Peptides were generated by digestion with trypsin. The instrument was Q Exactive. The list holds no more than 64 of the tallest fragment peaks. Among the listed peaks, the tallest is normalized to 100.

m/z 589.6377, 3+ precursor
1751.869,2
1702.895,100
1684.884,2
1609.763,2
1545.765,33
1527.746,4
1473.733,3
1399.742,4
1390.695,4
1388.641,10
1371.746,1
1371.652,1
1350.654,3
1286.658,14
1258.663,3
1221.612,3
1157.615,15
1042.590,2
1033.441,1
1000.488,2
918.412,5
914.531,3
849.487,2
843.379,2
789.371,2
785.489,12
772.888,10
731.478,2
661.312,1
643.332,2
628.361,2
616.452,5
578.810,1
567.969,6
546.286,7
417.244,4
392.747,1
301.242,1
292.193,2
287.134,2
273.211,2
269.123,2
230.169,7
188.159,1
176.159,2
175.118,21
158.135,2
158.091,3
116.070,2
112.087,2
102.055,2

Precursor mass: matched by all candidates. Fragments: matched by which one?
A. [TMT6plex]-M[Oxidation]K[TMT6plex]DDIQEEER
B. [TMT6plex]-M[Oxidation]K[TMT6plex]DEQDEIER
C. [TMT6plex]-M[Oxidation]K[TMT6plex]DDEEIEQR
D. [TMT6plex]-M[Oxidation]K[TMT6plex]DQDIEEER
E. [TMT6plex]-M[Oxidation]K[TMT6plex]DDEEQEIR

B: [TMT6plex]-M[Oxidation]K[TMT6plex]DEQDEIER.

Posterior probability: 99%
Interpreted peaks: imm. E at 102.055 | imm. R-NH3 at 112.087 | y1-NH3+ at 158.091 | y1+ at 175.118 | tag ion at 230.169 | y2-NH3+ at 287.134 | y3+ at 417.244 | y4+ at 546.286 | y5+ at 661.312 | b3-CH4SO+ at 785.489 | y6+ at 789.371 | b3+ at 849.487 | b4-CH4SO+ at 914.531 | y7+ at 918.412 | y8+ at 1033.441 | b5-CH4SO+ at 1042.590 | b6-CH4SO+ at 1157.615 | b6+ at 1221.612 | b7-CH4SO+ at 1286.658 | b7+ at 1350.654 | y9+ at 1390.695 | b8-CH4SO+ at 1399.742